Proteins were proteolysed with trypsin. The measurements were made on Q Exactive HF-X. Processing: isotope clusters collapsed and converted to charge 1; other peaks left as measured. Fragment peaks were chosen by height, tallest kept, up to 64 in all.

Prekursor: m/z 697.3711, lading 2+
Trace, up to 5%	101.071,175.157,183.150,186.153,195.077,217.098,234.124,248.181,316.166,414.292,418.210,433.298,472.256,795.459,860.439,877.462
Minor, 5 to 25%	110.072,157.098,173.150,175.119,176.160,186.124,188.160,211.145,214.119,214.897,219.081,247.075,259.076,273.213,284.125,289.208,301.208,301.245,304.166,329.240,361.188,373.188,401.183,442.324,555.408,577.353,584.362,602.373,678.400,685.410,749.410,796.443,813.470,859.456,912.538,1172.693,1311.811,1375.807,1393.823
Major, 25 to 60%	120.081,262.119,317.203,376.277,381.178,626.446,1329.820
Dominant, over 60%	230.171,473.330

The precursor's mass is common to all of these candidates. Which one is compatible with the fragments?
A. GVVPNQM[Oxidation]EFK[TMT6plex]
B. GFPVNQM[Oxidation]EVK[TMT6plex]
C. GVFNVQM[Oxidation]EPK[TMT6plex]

C - GVFNVQM[Oxidation]EPK[TMT6plex].

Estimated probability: 0.99
Identified fragments: Q immonium at 101.071, F immonium at 120.081, b2 at 157.098, cleaved tag at 230.171, b3 at 304.166, int VFN at 361.188, y1 at 376.277, b4-NH3 at 401.183, b4 at 418.210, y2 at 473.330, y3-H2O at 584.362, y3 at 602.373, y4-CH4SO at 685.410, y4 at 749.410, y5-CH4SO at 813.470, y5-H2O at 859.456, y5-NH3 at 860.439, y5 at 877.462, y6-CH4SO at 912.538